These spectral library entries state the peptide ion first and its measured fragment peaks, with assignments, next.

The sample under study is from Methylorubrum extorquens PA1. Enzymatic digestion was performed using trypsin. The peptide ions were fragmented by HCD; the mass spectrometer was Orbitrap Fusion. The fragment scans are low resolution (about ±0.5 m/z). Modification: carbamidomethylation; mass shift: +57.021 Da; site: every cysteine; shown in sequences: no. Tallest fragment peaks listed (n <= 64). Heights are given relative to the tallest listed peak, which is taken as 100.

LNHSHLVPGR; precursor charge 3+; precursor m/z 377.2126
[110.2,15],[129.2,21],[130.2,10],[147.1,9],[149.1,15],
[155.1,12],[158.0,10],[165.3,18],[173.1,11],[175.1,43] [y1],
[183.1,11] [b3++],[185.1,13],[196.1,11],[199.1,12],[225.2,14],
[226.1,14],[232.1,17] [y2],[234.9,9],[240.3,9],[244.1,31],
[251.9,11],[272.3,10],[281.2,10],[295.2,12] [b5++],[297.4,11],
[298.4,12],[302.0,16],[312.2,25],[313.3,9],[315.3,9],
[319.1,12],[329.1,100] [y3],[330.2,19],[337.7,17],[345.0,10],
[351.6,17] [b6++],[358.9,15],[363.3,12],[383.2,13] [y7++],[390.9,9],
[401.3,9] [b7++],[428.3,19] [y4],[429.2,9],[435.1,11] [b4-NH3],[443.1,13],
[451.9,23] [y8++],[457.2,11],[473.3,11],[499.7,9],[500.6,10],
[508.4,24],[509.4,9],[530.3,14],[531.3,9],[541.3,26] [y5],
[554.5,9],[561.4,9],[571.5,14],[589.3,10] [b5],[643.5,21],
[644.3,18],[678.3,13] [y6],[745.6,15],[772.4,13]
Estimated confidence: secure, 99%

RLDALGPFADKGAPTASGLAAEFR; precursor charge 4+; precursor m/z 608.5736
[120.1,10] [imm(F)],[143.1,15],[175.2,10] [y1],[181.1,11],[201.0,12],
[215.3,13],[258.2,11],[270.1,15] [b2],[314.0,11] [b6++],[322.2,32] [y2],
[385.2,11] [b3],[391.0,14],[434.4,20] [y3-NH3],[451.1,24],[471.2,10],
[472.1,13],[492.1,15],[504.0,16],[512.5,20],[513.2,16],
[514.1,10],[522.2,86] [y4],[523.3,26] [y4 iso1],[526.4,13],[541.2,12],
[551.0,15],[557.3,11] [b17+++],[558.6,12],[569.4,37] [b5],[587.3,11],
[592.8,11],[593.4,100] [y5],[594.4,34] [y5 iso1],[596.5,16],[600.4,12],
[621.7,14] [b12++],[626.5,31] [b6],[627.5,16] [b6 iso1],[657.0,39] [b13++],[661.1,46],
[662.0,12],[670.4,14],[684.5,15],[706.3,11],[743.0,18],
[746.1,10] [y15++],[747.5,39],[756.1,17] [b15++],[763.6,19] [y7],[782.9,17],
[784.4,11],[785.5,13],[832.4,11],[846.2,14],[847.2,17],
[850.6,33] [y8],[855.7,10],[863.7,81] [b18++],[867.2,11],[870.7,16] [b8],
[906.6,23],[941.5,18] [b9],[942.5,12] [b9 iso1],[1056.7,26] [b10]
Estimated confidence: secure, 99%

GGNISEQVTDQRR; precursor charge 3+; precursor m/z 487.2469
[115.2,7],[129.2,9],[172.0,2],[175.2,4] [y1],[199.1,4],
[200.2,7],[201.3,3],[227.3,2],[228.1,2],[229.1,12] [b3],
[230.3,8],[240.1,3],[294.8,3],[297.2,5],[314.1,5],
[359.6,3],[387.8,3],[400.3,3],[409.4,5],[422.0,3],
[437.7,3],[442.8,7],[443.6,2],[451.6,8],[452.4,4],
[455.9,11],[456.8,5],[457.9,3],[459.3,8] [y3],[463.2,22],
[466.0,4],[469.7,4],[477.9,3],[478.9,4],[481.4,5],
[507.3,7],[516.3,30] [y8++],[517.3,5],[535.5,3],[538.4,3],
[541.7,2],[545.0,2],[550.7,5],[551.4,3],[555.2,8],
[559.9,100] [y9++],[560.9,9],[564.9,3],[572.5,3],[580.8,9],
[607.5,3],[614.7,3],[616.4,26] [y10++],[621.3,4],[636.5,6],
[645.4,15],[646.5,3],[657.4,4],[658.4,4],[665.0,11],
[673.5,6],[674.4,3],[694.4,3],[707.1,3]
Estimated confidence: secure, 99%

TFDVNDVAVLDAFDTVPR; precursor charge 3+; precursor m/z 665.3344
[120.3,53] [imm(F)],[129.2,35],[175.0,18] [y1],[187.2,18],[214.1,22],
[221.2,44] [a2],[229.2,30],[229.9,14],[248.9,18],[272.2,48] [y2],
[315.1,31],[327.6,22],[371.4,39] [y3],[372.0,47],[384.2,27],
[396.3,14],[399.1,14],[400.2,18],[410.5,31],[425.4,24],
[431.7,25],[444.2,19],[446.0,16],[472.4,71] [y4],[473.5,23] [y4 iso1],
[474.4,66],[481.1,18],[486.0,14],[509.5,15],[534.4,18],
[545.3,14],[587.4,100] [y5],[613.3,47],[631.7,16],[633.9,20],
[647.3,16],[673.3,21],[674.4,19],[675.2,15],[679.7,17],
[692.4,21] [b6],[734.6,84] [y6],[735.5,30] [y6 iso1],[761.6,14],[773.0,30],
[774.1,20],[791.3,17],[805.5,60] [y7],[819.5,45],[820.5,29],
[821.7,21],[828.5,14],[844.5,55] [b8-H2O],[862.3,40] [b16++ or b8],[870.6,47],
[887.6,15],[919.0,50],[920.5,100] [y8],[944.7,20],[947.7,34],
[948.8,20],[961.5,15] [b9],[1004.5,32],[1033.6,40] [y9]
Estimated confidence: secure, 99%